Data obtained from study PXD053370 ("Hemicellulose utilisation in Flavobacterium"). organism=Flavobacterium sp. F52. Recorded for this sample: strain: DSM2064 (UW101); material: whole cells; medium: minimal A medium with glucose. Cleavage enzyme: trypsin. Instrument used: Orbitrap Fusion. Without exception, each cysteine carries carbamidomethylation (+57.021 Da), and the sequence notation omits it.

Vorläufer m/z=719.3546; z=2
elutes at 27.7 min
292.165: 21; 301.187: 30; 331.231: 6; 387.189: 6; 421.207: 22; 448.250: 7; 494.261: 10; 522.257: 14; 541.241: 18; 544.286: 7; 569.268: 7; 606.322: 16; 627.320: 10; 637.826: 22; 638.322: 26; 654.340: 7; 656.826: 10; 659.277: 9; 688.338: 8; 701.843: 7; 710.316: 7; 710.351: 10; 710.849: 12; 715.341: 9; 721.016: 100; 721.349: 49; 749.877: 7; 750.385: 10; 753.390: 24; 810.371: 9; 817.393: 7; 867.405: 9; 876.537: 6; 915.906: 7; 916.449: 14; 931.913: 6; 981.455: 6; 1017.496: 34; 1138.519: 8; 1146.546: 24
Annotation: y3+ at 301.187, y4+ at 448.250, y6+ at 606.322, y7+ at 753.390, y8+ at 916.449, y9+ at 1017.496, y10+ at 1146.546, y11++ at 637.826, b2+ at 292.165, b3+ at 421.207, b4+ at 522.257, b9++ at 569.268, a4+ at 494.261, prec-H2O++ at 710.351, prec-NH3++ at 710.849, y11++ isotope at 638.322
Plausible peptides:
#1 YKETYFSAFPGK (99%)
Formula: C70H96N14O19
Cleavages seen: 8 of 11
Source protein: Acetate--CoA ligase (acsA, A0AAC9GJP7)